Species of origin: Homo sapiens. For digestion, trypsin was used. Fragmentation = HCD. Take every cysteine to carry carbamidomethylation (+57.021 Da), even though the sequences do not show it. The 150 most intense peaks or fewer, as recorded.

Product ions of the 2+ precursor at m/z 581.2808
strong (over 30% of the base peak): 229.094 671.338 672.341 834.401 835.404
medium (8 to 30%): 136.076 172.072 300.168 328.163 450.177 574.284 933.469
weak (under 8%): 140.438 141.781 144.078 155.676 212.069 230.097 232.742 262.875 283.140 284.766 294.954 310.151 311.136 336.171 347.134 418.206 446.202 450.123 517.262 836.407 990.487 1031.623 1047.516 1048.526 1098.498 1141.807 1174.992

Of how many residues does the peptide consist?
Residue count: 12.

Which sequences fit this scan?
NGGVYPGPSGEK, near certain, 99%

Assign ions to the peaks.
| m/z | ion |
|---|---|
| 517.262 | y5 |
| 574.284 | y6 |
| 671.338 | y7 |
| 336.171 | y7^2+ |
| 834.401 | y8 |
| 933.469 | y9 |
| 990.487 | y10 |
| 1047.516 | y11 |
| 172.072 | b2 |
| 229.094 | b3 |
| 328.163 | b4 |
| 212.069 | b3-NH3 |
| 310.151 | b4-H2O |
| 311.136 | b4-NH3 |
| 144.078 | a2 |
| 300.168 | a4 |
| 136.076 | imm. Y |
| 230.097 | b3 M+1 |
| 672.341 | y7 M+1 |
| 835.404 | y8 M+1 |
| 836.407 | y8 M+2 |
| 1048.526 | y11 M+1 |

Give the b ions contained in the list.
b2, b3 and b4.

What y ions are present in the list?
y5, y6, y7, y8, y9, y10 and y11.